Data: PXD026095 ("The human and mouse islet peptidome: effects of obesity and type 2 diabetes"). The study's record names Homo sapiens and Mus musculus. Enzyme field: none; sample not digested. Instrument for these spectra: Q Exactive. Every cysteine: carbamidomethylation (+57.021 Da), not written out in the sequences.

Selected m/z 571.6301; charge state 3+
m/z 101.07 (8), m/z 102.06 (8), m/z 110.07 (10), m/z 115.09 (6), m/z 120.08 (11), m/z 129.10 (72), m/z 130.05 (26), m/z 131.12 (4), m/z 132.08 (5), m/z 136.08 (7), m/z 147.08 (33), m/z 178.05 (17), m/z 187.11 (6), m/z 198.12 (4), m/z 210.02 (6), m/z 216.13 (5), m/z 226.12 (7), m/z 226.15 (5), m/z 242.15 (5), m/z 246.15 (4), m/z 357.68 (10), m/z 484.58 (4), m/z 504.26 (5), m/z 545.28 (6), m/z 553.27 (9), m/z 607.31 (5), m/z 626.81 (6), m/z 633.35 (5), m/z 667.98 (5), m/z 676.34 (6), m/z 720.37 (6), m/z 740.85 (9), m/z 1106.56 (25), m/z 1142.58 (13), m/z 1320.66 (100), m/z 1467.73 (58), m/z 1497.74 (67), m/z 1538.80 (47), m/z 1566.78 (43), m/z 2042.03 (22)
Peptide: SKYLDSRRAQDFVQ [90%]
Mods: none
Formula: C74H117N23O24
Bonds covered: 5 of 13
Observed mass: 1711.868 Da
Order not fixed by the main ion series: S1-K2, Y3-D5, S6-D11
Ions assigned:
m/z 101.07 (8) <immonium Q>, m/z 102.06 (8) <n/a>, m/z 110.07 (10) <n/a>, m/z 115.09 (6) <n/a>, m/z 120.08 (11) <immonium F>, m/z 129.10 (72) <n/a>, m/z 130.05 (26) <y1-NH3>, m/z 131.12 (4) <n/a>, m/z 132.08 (5) <n/a>, m/z 136.08 (7) <immonium Y>, m/z 147.08 (33) <y1>, m/z 178.05 (17) <n/a>, m/z 187.11 (6) <n/a>, m/z 198.12 (4) <b2-H2O>, m/z 210.02 (6) <n/a>, m/z 216.13 (5) <b2>, m/z 226.12 (7) <n/a>, m/z 226.15 (5) <n/a>, m/z 242.15 (5) <n/a>, m/z 246.15 (4) <y2>, m/z 357.68 (10) <n/a>, m/z 484.58 (4) <n/a>, m/z 504.26 (5) <n/a>, m/z 545.28 (6) <y9-NH3^2>, m/z 553.27 (9) <n/a>, m/z 607.31 (5) <b5>, m/z 626.81 (6) <n/a>, m/z 633.35 (5) <n/a>, m/z 667.98 (5) <n/a>, m/z 676.34 (6) <n/a>, m/z 720.37 (6) <n/a>, m/z 740.85 (9) <y12-NH3^2>, m/z 1106.56 (25) <y9>, m/z 1142.58 (13) <n/a>, m/z 1320.66 (100) <b11>, m/z 1467.73 (58) <b12>, m/z 1497.74 (67) <y12>, m/z 1538.80 (47) <n/a>, m/z 1566.78 (43) <n/a>, m/z 2042.03 (22) <n/a>